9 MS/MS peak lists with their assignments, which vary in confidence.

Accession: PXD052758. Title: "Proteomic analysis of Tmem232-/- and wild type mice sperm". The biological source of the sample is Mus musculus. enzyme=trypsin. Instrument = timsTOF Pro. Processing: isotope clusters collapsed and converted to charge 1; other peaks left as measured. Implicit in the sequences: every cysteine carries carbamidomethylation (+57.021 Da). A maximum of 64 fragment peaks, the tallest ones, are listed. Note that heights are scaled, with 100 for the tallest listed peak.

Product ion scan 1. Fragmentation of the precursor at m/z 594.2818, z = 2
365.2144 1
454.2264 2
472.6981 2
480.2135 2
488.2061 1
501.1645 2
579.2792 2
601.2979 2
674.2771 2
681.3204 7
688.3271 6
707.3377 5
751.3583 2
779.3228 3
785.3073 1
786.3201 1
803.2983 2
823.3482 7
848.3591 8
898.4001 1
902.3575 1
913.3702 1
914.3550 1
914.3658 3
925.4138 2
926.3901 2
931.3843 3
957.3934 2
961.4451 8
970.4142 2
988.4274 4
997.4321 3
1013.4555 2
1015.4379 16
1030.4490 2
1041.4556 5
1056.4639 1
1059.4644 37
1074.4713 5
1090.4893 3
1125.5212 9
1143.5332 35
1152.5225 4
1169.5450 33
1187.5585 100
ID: LVQEVTDFAK + a potassium ion in place of a proton (+37.956 Da) (site open) (tentative, 40%)
Precursor neutral mass: 1186.549 Da
Identified fragments: 365.2144 y_3; 488.2061 y_8^2; 823.3482 b_7; 957.3934 y_8-H2O; 970.4142 b_8; 1013.4555 a_9; 1041.4556 b_9; 1056.4639 y_9-H2O; 1074.4713 y_9; 1187.5585 precursor

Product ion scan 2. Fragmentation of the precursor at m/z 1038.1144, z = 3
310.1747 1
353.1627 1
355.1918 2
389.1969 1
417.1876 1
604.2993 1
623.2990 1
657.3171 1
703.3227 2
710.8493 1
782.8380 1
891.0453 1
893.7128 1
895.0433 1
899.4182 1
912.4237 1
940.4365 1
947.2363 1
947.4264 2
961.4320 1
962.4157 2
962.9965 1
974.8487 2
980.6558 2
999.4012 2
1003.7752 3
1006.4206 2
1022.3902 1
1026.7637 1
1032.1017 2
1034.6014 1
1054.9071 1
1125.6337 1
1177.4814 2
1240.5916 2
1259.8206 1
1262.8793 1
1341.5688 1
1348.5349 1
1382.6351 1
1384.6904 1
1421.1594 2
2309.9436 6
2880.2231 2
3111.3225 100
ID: VMWNTAVHSEFMHDHVDYGFQSCEGK picked at isotope +1 (tentative, 60%)
Precursor neutral mass: 3111.321 Da (M+1 peak)
Identified fragments: 389.1969 a_3; 417.1876 b_3; 703.3227 b_6; 961.4320 b_16^2; 1032.1017 precursor-NH3^3; 2309.9436 y_19; 3111.3225 precursor

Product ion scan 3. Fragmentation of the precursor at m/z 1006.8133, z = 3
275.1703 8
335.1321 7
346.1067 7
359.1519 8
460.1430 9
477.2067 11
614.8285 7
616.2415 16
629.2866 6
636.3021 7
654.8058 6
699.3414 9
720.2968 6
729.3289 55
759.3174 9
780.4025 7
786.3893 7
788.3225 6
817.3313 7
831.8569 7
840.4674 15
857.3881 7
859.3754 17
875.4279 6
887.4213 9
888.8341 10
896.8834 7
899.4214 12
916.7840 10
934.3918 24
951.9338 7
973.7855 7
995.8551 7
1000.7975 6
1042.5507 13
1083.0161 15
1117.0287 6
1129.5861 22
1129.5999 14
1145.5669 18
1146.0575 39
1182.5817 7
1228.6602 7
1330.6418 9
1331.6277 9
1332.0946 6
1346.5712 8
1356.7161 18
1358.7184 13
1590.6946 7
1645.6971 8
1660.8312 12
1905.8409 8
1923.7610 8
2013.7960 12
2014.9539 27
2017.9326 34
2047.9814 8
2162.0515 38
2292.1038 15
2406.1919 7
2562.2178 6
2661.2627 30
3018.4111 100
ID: VGDSPCIGAGGYADN[Deamidated]NLGAVSTTGHGESILK (tentative, 55%); VGDSPCIGAGGYADNN[Deamidated]LGAVSTTGHGESILK (doubtful, 30%)
The peaks do not settle the modification site.
From protein: Isoaspartyl peptidase/L-asparaginase (Asrgl1, Q8C0M9); Position in protein: 214-244; Precursor neutral mass: 3017.418 Da
Identified fragments (best match): 359.1519 b_4; 614.8285 y_12^2; 616.2415 b_6; 729.3289 b_7; 840.4674 y_8; 857.3881 b_9; 973.7855 y_30^3; 1000.7975 precursor-H2O^3; 1042.5507 y_10; 1117.0287 y_23^2; 1129.5861 y_11; 1145.5669 y_24^2; 1228.6602 y_12; 1330.6418 y_27^2; 1356.7161 y_14; 1645.6971 b_17-NH3; 2047.9814 y_20; 2162.0515 y_22; 3018.4111 precursor

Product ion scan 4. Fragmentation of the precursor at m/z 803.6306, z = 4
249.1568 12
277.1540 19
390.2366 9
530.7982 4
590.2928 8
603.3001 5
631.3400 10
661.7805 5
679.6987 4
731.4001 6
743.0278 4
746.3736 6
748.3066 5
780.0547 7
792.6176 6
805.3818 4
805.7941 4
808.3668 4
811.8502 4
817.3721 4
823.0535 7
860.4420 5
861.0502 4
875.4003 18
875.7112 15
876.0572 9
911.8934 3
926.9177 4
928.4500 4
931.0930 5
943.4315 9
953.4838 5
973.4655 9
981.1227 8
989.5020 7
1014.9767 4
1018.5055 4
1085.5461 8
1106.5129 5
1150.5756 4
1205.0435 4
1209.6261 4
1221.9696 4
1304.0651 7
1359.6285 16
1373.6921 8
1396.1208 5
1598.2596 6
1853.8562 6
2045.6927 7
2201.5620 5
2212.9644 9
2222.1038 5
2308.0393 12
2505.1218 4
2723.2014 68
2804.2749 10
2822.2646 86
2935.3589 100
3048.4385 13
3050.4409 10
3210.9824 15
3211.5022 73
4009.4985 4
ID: YLIVVTDGHPLEGYKEPCGGLEDAVNEAK with a calcium ion in place of two protons (+37.947 Da) (unlocalised) (tentative, 40%)
Precursor neutral mass: 3210.493 Da
Identified fragments: 249.1568 a_2; 277.1540 b_2; 390.2366 b_3; 631.3400 y_6; 746.3736 y_7; 861.0502 b_23^3; 875.4003 y_8; 1304.0651 y_24-NH3^2; 1359.6285 y_13; 2723.2014 y_25; 2804.2749 y_26-H2O; 2822.2646 y_26; 2935.3589 y_27; 3048.4385 y_28; 3211.5022 precursor

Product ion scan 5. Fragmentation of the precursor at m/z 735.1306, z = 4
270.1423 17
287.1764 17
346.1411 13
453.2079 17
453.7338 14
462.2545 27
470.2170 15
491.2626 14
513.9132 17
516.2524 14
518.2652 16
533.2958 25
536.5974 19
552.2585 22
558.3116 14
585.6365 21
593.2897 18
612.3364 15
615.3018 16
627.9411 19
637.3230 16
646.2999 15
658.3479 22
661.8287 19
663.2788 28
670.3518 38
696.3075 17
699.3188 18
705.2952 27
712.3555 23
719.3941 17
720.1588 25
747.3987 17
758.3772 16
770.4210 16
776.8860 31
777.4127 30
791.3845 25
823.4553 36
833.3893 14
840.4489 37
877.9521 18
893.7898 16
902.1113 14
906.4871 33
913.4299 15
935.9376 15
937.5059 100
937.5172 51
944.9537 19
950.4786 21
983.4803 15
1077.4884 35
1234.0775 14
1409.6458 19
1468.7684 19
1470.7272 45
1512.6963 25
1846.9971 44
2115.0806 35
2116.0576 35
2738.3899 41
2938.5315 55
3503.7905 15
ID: LSHCLLVTLASHHPADFTPAVHASLDK (fairly confident, 90%)
Modified residues: only the fixed ones; Precursor neutral mass: 2936.493 Da; Termini: one end was not made by the enzyme
Identified fragments: 270.1423 int. TPA; 462.2545 y_4; 533.2958 y_5; 593.2897 b_5-H2O; 670.3518 y_6; 823.4553 b_7; 840.4489 y_8; 906.4871 b_8-H2O; 937.5059 y_9; 950.4786 b_17^2; 1468.7684 y_14; 2115.0806 y_20

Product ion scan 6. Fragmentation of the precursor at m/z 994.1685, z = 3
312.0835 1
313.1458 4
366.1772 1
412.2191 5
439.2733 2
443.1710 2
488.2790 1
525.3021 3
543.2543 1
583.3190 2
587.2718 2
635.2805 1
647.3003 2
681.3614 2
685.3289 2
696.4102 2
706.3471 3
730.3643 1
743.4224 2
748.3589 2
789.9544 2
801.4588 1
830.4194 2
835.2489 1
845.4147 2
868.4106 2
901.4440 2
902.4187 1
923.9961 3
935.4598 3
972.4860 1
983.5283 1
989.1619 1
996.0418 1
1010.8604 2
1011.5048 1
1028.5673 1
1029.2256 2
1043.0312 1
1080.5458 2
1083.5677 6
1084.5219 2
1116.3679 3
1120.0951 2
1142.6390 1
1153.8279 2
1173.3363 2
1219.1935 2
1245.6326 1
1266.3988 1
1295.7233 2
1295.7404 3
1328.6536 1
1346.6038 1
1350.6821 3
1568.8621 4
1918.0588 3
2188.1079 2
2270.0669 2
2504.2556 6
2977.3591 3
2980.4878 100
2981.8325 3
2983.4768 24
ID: LGRPSLSSEVGVIICDISNPASLDEMAK + a sodium ion in place of a proton (+21.982 Da) (site open) (tentative, 40%)
Precursor neutral mass: 2979.484 Da
Identified fragments: 583.3190 b_12-NH3^2; 696.4102 b_14-NH3^2; 706.3471 y_6; 901.4440 b_17-NH3^2; 1083.5677 b_11; 1295.7233 b_13; 1568.8621 b_15; 2188.1079 b_21; 2270.0669 y_21; 2980.4878 precursor

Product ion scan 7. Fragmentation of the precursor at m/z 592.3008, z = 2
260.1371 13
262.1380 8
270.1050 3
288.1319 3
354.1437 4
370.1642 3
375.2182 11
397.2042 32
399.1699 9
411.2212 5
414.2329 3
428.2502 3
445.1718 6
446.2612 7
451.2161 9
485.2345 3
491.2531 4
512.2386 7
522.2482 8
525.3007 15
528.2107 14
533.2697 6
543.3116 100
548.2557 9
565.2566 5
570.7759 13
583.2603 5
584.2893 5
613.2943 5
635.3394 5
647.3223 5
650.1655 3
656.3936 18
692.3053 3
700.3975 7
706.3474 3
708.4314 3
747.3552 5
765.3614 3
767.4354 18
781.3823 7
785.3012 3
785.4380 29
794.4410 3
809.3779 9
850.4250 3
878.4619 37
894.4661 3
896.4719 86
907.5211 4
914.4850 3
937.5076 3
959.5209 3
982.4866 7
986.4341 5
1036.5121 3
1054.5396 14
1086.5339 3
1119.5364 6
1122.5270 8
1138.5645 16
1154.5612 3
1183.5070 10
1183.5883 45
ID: TWE[Dehydrated]EIPALDK (fairly confident, 85%)
Modified residues: dehydration on E3; From protein: Maltose/maltodextrin-binding periplasmic protein (malE, P0AEX9); Position in protein: 154-163; Precursor neutral mass: 1182.587 Da
Identified fragments: 260.1371 a_2; 262.1380 y_2; 288.1319 b_2; 375.2182 y_3; 397.2042 int. PALD; 399.1699 b_3; 411.2212 int. EIPA; 428.2502 y_4-H2O; 446.2612 y_4; 451.2161 int. E[Dehydrated]EIP; 525.3007 y_5-H2O; 528.2107 b_4; 533.2697 y_9-NH3^2; 543.3116 y_5; 656.3936 y_6; 767.4354 y_7-H2O; 781.3823 a_7; 785.4380 y_7; 809.3779 b_7; 878.4619 y_8-H2O; 896.4719 y_8; 1183.5883 precursor

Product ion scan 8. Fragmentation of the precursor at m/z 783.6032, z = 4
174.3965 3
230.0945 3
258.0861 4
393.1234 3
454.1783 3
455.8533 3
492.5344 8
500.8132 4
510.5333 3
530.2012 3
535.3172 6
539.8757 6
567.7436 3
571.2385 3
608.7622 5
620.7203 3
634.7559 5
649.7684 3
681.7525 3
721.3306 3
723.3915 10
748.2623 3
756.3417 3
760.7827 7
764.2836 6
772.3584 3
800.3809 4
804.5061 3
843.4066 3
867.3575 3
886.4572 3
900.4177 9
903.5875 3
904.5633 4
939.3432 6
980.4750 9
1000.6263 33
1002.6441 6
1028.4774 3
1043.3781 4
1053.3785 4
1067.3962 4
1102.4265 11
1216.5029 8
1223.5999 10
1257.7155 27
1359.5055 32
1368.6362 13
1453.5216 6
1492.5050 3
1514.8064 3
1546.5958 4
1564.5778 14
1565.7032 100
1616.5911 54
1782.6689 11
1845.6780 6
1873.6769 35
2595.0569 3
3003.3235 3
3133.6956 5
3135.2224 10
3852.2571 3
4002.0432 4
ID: RDRCPCPCPCPCPCPCPVIRPPPPK picked at isotope +1 (fairly confident, 90%)
Modified residues: only the fixed ones; From protein: Glyceraldehyde-3-phosphate dehydrogenase, testis-specific (Gapdhs, Q64467); Position in protein: 18-42; Precursor neutral mass: 3130.384 Da (M+1 peak)
Identified fragments: 500.8132 y_9^2; 535.3172 y_5; 571.2385 b_4-NH3; 723.3915 int. PCPVIR; 804.5061 y_7; 886.4572 y_15^2; 903.5875 y_8; 1000.6263 y_9; 1102.4265 b_8; 1257.7155 y_11; 1359.5055 b_10; 1514.8064 y_13; 1616.5911 b_12; 1845.6780 a_14; 1873.6769 b_14

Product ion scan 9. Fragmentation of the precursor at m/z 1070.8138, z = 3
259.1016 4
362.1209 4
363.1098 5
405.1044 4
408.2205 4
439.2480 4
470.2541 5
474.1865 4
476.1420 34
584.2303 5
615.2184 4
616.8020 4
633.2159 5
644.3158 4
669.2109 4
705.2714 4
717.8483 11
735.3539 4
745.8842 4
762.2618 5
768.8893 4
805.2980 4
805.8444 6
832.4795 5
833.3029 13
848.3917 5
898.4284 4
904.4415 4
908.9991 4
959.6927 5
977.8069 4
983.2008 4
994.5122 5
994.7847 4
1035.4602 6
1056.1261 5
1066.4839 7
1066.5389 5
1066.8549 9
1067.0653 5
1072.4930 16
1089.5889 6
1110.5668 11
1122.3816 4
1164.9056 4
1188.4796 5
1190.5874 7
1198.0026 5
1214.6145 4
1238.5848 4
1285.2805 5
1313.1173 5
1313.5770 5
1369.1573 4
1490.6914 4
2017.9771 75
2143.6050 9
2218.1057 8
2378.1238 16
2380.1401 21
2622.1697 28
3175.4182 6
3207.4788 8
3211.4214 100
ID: ACEDIDECSLPNICVFGTCHNLP[Oxidation]GLFR (doubtful, 35%)
Precursor neutral mass: 3209.420 Da
Identified fragments: 408.2205 y_7-NH3^2; 476.1420 b_4; 644.3158 y_11^2; 717.8483 y_12^2; 832.4795 y_7; 833.3029 b_7; 2017.9771 y_17; 2218.1057 y_19; 2378.1238 y_20; 2622.1697 y_22